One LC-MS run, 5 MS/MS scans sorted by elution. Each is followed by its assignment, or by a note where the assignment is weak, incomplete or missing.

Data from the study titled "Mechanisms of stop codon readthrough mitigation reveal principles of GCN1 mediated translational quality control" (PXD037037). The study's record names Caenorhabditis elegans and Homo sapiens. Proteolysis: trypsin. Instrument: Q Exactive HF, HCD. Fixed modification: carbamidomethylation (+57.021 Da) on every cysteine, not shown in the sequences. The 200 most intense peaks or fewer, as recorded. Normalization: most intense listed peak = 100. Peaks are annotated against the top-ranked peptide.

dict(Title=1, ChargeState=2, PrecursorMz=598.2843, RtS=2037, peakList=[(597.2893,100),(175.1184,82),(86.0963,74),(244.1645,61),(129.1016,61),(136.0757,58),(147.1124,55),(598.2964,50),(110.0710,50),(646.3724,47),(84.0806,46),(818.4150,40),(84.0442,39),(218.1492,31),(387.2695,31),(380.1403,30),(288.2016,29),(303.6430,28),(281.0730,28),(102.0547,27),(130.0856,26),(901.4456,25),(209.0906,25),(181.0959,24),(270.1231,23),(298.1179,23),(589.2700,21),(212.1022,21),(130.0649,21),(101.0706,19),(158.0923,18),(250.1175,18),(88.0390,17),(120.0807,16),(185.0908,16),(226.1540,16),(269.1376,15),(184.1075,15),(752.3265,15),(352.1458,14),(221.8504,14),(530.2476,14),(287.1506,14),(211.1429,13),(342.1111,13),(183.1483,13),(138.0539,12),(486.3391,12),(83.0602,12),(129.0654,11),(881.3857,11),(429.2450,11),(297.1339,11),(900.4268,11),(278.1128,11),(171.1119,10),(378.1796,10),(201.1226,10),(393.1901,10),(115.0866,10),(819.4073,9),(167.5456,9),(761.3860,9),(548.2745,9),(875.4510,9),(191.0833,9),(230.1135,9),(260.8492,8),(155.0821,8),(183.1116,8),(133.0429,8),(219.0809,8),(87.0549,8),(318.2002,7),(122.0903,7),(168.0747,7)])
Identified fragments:
175.12	y_1 +R
288.20	y_2 +L
387.27	y_3 +V
486.34	y_4 +V
646.37	y_5 +C
761.39	y_6 +D
818.42	y_7 +G
230.11	b_2 +QT
158.09	y_1-NH3
212.10	b_2-H2O
101.07	a_1
589.27	precursor-NH3++
84.04	imm. Q-NH3
86.10	imm. L/I
88.04	imm. D
133.04	imm. C(cam)
Ranked matches:
#1 QTM[Oxidation]GDCVVLR picked at isotope +1, probability 0.99
Monoisotopic mass: 1193.5533 Da | Organism: Homo sapiens | Measured neutral mass: 1194.554 Da (M+1 peak)

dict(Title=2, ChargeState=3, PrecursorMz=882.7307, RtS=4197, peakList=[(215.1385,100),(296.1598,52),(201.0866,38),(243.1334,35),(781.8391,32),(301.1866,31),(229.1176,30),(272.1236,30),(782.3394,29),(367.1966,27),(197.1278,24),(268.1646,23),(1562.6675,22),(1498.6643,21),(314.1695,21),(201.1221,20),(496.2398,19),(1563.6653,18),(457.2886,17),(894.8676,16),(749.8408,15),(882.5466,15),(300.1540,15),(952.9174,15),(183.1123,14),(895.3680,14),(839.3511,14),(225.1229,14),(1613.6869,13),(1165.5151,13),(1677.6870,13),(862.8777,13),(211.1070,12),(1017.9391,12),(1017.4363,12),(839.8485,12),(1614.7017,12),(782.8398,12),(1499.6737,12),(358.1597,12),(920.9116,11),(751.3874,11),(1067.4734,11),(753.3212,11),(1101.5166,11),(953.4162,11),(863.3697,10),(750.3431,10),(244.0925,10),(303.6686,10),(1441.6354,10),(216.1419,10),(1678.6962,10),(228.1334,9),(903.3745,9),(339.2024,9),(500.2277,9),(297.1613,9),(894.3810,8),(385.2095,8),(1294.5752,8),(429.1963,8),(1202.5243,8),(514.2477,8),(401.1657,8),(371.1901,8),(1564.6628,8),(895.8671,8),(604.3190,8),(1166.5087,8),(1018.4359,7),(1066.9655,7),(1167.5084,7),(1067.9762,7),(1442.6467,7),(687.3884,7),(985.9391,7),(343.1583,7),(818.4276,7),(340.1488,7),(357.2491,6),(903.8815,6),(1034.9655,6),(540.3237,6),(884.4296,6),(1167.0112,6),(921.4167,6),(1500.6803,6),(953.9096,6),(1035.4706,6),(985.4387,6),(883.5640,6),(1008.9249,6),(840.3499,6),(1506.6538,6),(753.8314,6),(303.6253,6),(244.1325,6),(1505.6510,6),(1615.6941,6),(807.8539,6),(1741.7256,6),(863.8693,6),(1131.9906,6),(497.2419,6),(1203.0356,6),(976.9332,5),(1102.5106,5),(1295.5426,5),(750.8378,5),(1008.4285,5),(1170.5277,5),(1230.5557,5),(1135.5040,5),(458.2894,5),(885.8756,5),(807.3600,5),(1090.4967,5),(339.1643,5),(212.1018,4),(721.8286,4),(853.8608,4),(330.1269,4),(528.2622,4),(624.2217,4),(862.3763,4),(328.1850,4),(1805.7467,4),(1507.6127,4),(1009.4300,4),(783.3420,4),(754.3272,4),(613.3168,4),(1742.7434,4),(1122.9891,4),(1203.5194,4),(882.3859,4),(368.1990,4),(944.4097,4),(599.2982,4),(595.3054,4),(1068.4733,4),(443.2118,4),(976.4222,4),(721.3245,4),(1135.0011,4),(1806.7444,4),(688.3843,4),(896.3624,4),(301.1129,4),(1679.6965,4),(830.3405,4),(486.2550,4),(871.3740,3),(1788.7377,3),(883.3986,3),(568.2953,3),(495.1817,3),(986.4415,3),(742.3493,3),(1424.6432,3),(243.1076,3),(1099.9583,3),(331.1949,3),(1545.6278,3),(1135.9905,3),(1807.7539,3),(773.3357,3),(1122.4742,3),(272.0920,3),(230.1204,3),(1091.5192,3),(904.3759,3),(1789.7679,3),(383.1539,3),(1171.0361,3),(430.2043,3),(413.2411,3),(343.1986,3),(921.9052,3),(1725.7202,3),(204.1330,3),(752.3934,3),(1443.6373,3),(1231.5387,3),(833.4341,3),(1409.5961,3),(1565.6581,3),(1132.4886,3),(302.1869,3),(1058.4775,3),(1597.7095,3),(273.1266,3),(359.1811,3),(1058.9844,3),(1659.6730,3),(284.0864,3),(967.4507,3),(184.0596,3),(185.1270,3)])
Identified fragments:
204.13	y_2 +GK
301.19	y_3 +P
457.29	y_4 +R
604.32	y_5 +M[Oxidation]
751.39	y_6 +F
1165.52	y_10
1294.58	y_11 +E
1505.65	y_13 +PN
753.32	y_13++
1562.67	y_14 +G
781.84	y_14++
1677.69	y_15 +D
839.35	y_15++
1805.75	y_16 +Q
903.37	y_16++
952.92	y_17++ +V
1017.44	y_18++ +E
1066.97	y_19++ +V
1202.52	y_22++ +AAE
243.13	b_2 +EL
314.17	b_3 +A
385.21	b_4 +A
514.25	b_5 +E
613.32	b_6 +V
742.35	b_7 +E
540.32	y_5-CH4SO
687.39	y_6-CH4SO
818.43	y_7-CH4SO
1101.52	y_10-CH4SO
1230.56	y_11-CH4SO
721.32	y_13-CH4SO++
1498.66	y_14-CH4SO
1545.63	y_14-NH3
749.84	y_14-CH4SO++
773.34	y_14-NH3++
1613.69	y_15-CH4SO
1659.67	y_15-H2O
830.34	y_15-H2O++
1788.74	y_16-NH3
894.38	y_16-H2O++
894.87	y_16-NH3++
920.91	y_17-CH4SO++
944.41	y_17-NH3++
985.44	y_18-CH4SO++
1008.43	y_18-H2O++
1034.97	y_19-CH4SO++
1122.47	y_20-H2O++
1170.53	y_22-CH4SO++
225.12	b_2-H2O
296.16	b_3-H2O
367.20	b_4-H2O
496.24	b_5-H2O
595.31	b_6-H2O
1067.47	b_10-NH3
215.14	a_2
486.26	a_5
185.13	internal LA
201.09	internal AE
201.12	internal EV-CO
211.11	internal EV-H2O
212.10	internal PN
228.13	internal VQ
229.12	internal EV
244.09	internal QD
272.12	internal AAE
284.09	internal ED[Dehydrated]G
300.15	internal AEV
301.11	internal QDG
328.19	internal VEV
340.15	internal EVE-H2O
343.16	internal VQD
358.16	internal EVE
371.19	internal AAEV
429.20	internal AEVE
495.18	internal PNED[Dehydrated]G
624.22	internal PNED[Dehydrated]GE
216.14	a_2 isotope
230.12	internal EV isotope
273.13	internal AAE isotope
297.16	b_3-H2O isotope
302.19	y_3 isotope
368.20	b_4-H2O isotope
458.29	y_4 isotope
497.24	b_5-H2O isotope
721.83	y_13-CH4SO++ isotope
750.34	y_14-CH4SO++ isotope
752.39	y_6 isotope
782.34	y_14++ isotope
782.84	y_14++ 2nd isotope
783.34	y_14++ 3rd isotope
839.85	y_15++ isotope
840.35	y_15++ 2nd isotope
895.37	y_16-NH3++ isotope
895.87	y_16-NH3++ 2nd isotope
896.36	y_16-NH3++ 3rd isotope
903.88	y_16++ isotope
904.38	y_16++ 2nd isotope
921.42	y_17-CH4SO++ isotope
953.42	y_17++ isotope
953.91	y_17++ 2nd isotope
985.94	y_18-CH4SO++ isotope
986.44	y_18-CH4SO++ 2nd isotope
1008.92	y_18-H2O++ isotope
1009.43	y_18-H2O++ 2nd isotope
1017.94	y_18++ isotope
1018.44	y_18++ 2nd isotope
1035.47	y_19-CH4SO++ isotope
1068.47	b_10-NH3 isotope
1102.51	y_10-CH4SO isotope
1166.51	y_10 isotope
1167.51	y_10 2nd isotope
1171.04	y_22-CH4SO++ isotope
1203.04	y_22++ isotope
1499.67	y_14-CH4SO isotope
1500.68	y_14-CH4SO 2nd isotope
1506.65	y_13 isotope
1563.67	y_14 isotope
1564.66	y_14 2nd isotope
1565.66	y_14 3rd isotope
1614.70	y_15-CH4SO isotope
1615.69	y_15-CH4SO 2nd isotope
1678.70	y_15 isotope
1679.70	y_15 2nd isotope
1806.74	y_16 isotope
1807.75	y_16 2nd isotope
Ranked matches:
#1 ELAAEVEVQDGPNED[Dehydrated]GEMFM[Oxidation]RPGK, probability 0.75
#2 ELAAEVEVQDGPNEDGE[Dehydrated]MFM[Oxidation]RPGK, probability 0.10
Organism: Homo sapiens | Measured neutral mass: 2645.170 Da

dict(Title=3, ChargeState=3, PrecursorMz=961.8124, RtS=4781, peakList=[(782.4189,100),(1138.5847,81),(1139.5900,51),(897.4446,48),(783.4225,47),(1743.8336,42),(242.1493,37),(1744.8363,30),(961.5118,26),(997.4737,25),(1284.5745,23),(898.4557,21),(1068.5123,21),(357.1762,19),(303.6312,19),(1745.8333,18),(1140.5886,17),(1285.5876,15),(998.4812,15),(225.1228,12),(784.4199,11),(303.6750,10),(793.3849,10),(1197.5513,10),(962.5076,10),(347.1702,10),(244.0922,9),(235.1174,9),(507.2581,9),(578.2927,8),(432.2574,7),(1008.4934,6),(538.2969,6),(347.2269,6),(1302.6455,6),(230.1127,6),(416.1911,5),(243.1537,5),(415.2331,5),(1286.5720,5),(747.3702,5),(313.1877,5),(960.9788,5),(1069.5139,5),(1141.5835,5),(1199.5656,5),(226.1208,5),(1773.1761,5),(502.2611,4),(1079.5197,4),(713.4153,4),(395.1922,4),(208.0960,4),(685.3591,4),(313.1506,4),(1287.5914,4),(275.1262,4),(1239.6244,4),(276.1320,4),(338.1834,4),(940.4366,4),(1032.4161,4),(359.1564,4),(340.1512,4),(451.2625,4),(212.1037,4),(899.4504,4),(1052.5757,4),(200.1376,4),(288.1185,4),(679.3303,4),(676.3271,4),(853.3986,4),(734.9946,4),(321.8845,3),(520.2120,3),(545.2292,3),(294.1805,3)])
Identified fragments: nothing assigned
Ranked matches: none found
Measured neutral mass: 2882.415 Da

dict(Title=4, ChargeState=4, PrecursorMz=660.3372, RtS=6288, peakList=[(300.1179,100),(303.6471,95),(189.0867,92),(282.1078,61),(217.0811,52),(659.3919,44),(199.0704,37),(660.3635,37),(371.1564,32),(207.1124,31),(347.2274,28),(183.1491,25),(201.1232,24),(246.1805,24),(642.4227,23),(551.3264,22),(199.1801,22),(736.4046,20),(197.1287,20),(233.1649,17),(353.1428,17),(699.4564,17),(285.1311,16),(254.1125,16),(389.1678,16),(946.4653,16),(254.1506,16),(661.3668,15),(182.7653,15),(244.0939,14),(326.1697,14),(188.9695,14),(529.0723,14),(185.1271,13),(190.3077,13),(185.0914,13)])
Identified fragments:
246.18	y_2 +VK
347.23	y_3 +T
217.08	b_2 +DT
389.17	b_4 +TA
199.07	b_2-H2O
300.12	b_3-H2O
371.16	b_4-H2O
189.09	a_2
185.13	internal AL
201.12	internal LS
Ranked matches:
#1 DTTALSFFHM[Oxidation]LNGAALRGEIETVK picked at isotope +1, probability 0.40
#2 DTTALSFFHM[Oxidation]LN[Deamidated]GAALRGEIETVK, probability 0.15
Measured neutral mass: 2637.320 Da (M+1 peak)

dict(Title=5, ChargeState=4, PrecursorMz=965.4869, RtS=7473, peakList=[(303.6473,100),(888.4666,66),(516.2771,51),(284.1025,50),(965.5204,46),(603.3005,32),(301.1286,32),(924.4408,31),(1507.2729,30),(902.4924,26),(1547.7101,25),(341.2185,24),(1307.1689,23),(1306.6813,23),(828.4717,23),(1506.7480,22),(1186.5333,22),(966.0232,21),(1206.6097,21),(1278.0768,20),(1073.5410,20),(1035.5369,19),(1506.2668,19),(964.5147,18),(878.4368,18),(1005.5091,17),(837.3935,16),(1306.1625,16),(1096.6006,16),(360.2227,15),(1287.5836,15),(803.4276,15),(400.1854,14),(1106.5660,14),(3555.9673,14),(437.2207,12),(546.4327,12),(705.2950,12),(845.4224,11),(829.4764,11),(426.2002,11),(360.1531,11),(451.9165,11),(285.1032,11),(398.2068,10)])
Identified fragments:
516.28	y_5
603.30	y_6 +S
924.44	y_9 +SSF
1186.53	y_11 +FD
1287.58	y_12 +T
1306.16	y_24++
1506.27	y_28++
301.13	b_2 +WN
284.10	b_2-NH3
285.10	b_2-NH3 isotope
Ranked matches:
#1 WNTDNTLGTEITVEDQLARGLKLTFDSSFSPNTGK picked at isotope +3, probability 0.85
#2 WNTDN[Deamidated]TLGTEITVEDQLARGLKLTFDSSFSPNTGK picked at isotope +2, probability 0.05
Monoisotopic mass: 3854.8963 Da | Organism: Homo sapiens | Measured neutral mass: 3857.918 Da (M+3 peak)